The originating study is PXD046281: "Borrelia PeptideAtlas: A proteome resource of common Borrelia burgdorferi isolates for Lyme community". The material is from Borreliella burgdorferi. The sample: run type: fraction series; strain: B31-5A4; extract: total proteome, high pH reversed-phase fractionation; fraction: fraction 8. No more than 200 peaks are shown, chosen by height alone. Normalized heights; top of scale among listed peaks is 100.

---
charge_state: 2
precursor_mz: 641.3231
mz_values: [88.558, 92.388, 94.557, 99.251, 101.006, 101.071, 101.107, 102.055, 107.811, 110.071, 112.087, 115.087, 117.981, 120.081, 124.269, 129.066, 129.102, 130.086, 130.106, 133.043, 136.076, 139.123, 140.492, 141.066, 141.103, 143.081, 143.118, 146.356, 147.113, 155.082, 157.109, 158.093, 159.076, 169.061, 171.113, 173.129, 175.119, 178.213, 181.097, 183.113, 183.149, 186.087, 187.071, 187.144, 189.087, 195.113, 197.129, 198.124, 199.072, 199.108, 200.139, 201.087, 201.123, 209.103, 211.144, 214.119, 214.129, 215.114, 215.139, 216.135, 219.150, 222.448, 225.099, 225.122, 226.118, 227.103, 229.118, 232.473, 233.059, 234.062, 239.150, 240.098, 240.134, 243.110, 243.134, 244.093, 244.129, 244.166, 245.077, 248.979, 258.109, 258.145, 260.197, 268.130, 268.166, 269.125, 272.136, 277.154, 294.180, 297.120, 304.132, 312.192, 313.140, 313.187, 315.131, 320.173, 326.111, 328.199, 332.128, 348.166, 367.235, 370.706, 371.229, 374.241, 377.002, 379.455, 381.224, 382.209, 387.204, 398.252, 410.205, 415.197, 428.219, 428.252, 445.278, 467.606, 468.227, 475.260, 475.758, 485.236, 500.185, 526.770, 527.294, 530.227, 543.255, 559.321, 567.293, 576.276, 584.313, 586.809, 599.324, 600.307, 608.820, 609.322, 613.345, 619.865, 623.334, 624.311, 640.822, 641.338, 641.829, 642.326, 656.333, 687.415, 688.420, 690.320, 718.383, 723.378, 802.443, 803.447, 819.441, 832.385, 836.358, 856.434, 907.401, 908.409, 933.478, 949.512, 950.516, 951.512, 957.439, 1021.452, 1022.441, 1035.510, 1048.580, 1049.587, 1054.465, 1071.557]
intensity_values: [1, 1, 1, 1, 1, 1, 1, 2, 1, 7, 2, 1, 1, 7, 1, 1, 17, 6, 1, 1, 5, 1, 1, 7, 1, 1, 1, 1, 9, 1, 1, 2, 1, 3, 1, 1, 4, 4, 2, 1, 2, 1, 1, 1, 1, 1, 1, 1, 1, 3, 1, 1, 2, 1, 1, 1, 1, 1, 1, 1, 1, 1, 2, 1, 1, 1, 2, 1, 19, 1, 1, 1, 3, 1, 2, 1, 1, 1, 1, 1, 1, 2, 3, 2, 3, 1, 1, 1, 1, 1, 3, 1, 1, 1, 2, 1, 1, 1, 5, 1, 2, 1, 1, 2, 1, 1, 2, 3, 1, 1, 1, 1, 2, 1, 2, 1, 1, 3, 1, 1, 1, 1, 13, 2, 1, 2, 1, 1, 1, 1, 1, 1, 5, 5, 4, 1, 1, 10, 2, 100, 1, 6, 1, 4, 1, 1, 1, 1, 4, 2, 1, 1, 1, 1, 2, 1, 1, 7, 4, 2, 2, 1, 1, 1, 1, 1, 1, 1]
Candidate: not identified
Neutral mass: 1280.632 Da